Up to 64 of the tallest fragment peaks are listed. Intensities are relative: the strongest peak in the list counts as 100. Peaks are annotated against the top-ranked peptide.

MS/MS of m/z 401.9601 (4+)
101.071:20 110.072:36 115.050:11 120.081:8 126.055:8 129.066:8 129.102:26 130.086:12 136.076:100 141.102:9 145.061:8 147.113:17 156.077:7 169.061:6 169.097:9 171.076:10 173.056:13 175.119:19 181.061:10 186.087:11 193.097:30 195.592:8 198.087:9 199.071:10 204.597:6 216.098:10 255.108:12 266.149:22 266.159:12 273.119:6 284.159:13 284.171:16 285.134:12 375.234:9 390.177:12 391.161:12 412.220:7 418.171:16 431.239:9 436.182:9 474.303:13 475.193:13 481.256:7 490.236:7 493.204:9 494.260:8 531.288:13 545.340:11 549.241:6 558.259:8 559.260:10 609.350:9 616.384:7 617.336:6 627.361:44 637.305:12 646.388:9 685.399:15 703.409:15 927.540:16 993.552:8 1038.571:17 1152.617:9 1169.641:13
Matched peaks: 101.071 -> a1, 110.072 -> immonium H, 115.050 -> internal GG, 120.081 -> immonium F, 129.102 -> y1-H2O, 130.086 -> y1-NH3, 136.076 -> immonium Y, 145.061 -> internal SG, 147.113 -> y1, 186.087 -> internal GQ, 198.087 -> b2-H2O, 199.071 -> b2-NH3, 216.098 -> b2, 255.108 -> b3-H2O, 266.159 -> y2-H2O, 273.119 -> b3, 284.171 -> y2, 285.134 -> internal FH, 418.171 -> b4-H2O, 431.239 -> y3, 436.182 -> b4, 475.193 -> b5-H2O, 493.204 -> b5, 927.540 -> y7, 1038.571 -> y8-NH3, 1152.617 -> y10-NH3, 1169.641 -> y10
Possible sequences: {"QSGYGGQTK[Carbamidomethyl]PIFHK": "moderate, 70%"}

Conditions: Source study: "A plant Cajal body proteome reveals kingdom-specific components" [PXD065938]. The material is from Nicotiana benthamiana. Sample details: material: leaf; extract: streptavidin-enriched biotinylated proteins; treatment: biotin labelling; method: Q Exactive HF, top7; pooled peak list. Proteolysis was carried out with trypsin. Note that fragments of known charge are reported as if singly charged.